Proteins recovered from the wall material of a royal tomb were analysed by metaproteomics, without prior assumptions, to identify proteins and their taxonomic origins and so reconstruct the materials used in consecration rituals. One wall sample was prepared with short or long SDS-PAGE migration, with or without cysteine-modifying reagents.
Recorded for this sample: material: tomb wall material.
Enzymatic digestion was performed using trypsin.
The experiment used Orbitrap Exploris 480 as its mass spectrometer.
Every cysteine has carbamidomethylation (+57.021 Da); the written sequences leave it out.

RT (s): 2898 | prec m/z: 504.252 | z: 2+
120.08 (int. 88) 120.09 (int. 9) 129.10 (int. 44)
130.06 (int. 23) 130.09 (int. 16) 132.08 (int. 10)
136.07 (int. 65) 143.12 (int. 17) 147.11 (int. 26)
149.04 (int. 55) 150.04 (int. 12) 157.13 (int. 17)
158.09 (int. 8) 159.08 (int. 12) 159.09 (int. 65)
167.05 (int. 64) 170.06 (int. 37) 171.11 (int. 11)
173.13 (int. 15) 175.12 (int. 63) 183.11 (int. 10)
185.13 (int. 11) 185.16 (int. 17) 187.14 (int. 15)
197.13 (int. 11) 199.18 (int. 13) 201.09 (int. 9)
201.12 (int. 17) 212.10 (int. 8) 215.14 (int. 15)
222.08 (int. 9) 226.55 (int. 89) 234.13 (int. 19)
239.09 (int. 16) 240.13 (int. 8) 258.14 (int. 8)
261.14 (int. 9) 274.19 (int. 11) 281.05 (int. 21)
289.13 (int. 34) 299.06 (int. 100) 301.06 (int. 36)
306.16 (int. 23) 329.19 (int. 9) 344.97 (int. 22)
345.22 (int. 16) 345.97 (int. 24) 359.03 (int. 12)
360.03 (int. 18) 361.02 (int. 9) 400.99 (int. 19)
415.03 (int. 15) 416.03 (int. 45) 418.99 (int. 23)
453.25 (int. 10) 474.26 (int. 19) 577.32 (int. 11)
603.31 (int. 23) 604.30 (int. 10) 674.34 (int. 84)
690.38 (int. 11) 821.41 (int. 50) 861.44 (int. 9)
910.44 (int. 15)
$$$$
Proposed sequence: WFAEEAVR
Chance of being right: 99%
Other possibilities: none in contention
Chemical formula: C47H66N12O13
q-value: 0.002
Observed mass: 1006.489 Da
Ions assigned:
175.12: y1+
274.19: y2+
345.22: y3+
474.26: y4+
603.31: y5+
674.34: y6+
821.41: y7+
158.09: y1-NH3+
306.16: a2+
120.08: F immonium
159.09: W immonium